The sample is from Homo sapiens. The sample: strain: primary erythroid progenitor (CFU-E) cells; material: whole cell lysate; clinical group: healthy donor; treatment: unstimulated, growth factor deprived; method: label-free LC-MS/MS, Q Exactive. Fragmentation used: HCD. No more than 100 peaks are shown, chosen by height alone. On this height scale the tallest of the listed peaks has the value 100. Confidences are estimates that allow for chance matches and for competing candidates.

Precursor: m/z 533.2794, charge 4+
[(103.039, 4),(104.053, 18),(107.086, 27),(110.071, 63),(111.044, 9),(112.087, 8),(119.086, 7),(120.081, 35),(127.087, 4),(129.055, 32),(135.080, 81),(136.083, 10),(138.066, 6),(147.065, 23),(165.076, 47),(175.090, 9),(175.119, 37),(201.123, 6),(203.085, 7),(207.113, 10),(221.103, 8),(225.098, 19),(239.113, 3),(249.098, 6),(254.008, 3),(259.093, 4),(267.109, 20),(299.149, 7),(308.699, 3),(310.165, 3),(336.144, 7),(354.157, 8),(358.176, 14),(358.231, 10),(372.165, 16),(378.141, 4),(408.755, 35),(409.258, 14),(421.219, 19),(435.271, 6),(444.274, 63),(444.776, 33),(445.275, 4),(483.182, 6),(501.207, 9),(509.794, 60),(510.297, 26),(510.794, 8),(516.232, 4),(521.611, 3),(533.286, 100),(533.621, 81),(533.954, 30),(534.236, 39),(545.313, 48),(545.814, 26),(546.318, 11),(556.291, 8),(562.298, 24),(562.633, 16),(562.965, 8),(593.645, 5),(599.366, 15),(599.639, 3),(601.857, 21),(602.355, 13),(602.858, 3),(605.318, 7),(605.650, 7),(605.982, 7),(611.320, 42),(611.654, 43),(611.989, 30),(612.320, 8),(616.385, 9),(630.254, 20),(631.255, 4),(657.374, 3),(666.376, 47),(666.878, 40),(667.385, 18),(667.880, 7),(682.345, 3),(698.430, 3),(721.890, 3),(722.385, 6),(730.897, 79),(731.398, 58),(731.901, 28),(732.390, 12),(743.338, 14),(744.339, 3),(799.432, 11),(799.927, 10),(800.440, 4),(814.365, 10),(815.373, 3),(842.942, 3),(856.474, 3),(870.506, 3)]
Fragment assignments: p^4 = 533.286 | y13^2 = 730.897 | Imm-H = 110.071 | y8^2 = 444.274 | y9^2 = 509.794 | y13^2 M+1 = 731.398 | y10^2 = 545.313 | y12^2 = 666.376 | y16^3 M+1 = 611.654 | y16^3 = 611.320 | y12^2 M+1 = 666.878 | y1 = 175.119 | y7^2 = 408.755 | Imm-F = 120.081 | y8^2 M+1 = 444.776 | y16^3 M+2 = 611.989 | y13^2 M+2 = 731.901 | y10^2 M+1 = 545.814 | y9^2 M+1 = 510.297 | y15^3 = 562.298 | y11^2 = 601.857 | internal HE = 267.109 | internal SH = 225.098 | Imm-M = 104.053 | y12^2 M+2 = 667.385 | internal FSH = 372.165 | y15^3 M+1 = 562.633 | y5-NH3 = 599.366 | y7^2 M+1 = 409.258 | y11^2 M+1 = 602.355 | y10^2 M+2 = 546.318 | y14^2 = 799.432 | y14^2 M+1 = 799.927 | y6^2 = 358.231 | y5 = 616.385 | internal AM-CO = 175.090 | internal FSHE = 501.207 | y15^3 M+2 = 562.965 | internal FSH-H2O = 354.157 | Imm-R-NH3 = 112.087 | y16^3 M+3 = 612.320 | internal AM = 203.085 | y8-H2O^2 = 435.271 | internal HE-H2O = 249.098 | y13-NH3^2 = 722.385 | internal TV = 201.123 | internal SHEE = 483.182 | internal EE = 259.093 | y8^2 M+2 = 445.275 | y6-NH3 = 698.430 | y8-NH3 = 870.506 | y5^2 = 308.699 | y12-H2O^2 = 657.374 | y13-H2O^2 = 721.890 | internal HE-CO = 239.113 | y11^2 M+2 = 602.858 | y15^2 = 842.942
Potential peptides: {"[Acetyl]-QKFSHEEIAMATVTALRR": "90%"}
Molecular formula: C92H152N28O28S | Calculated mass: 2129.1052 Da | Matched intensity: 67% | Cleavages seen: 13 of 17 | Species: Homo sapiens | Precursor neutral mass: 2129.088 Da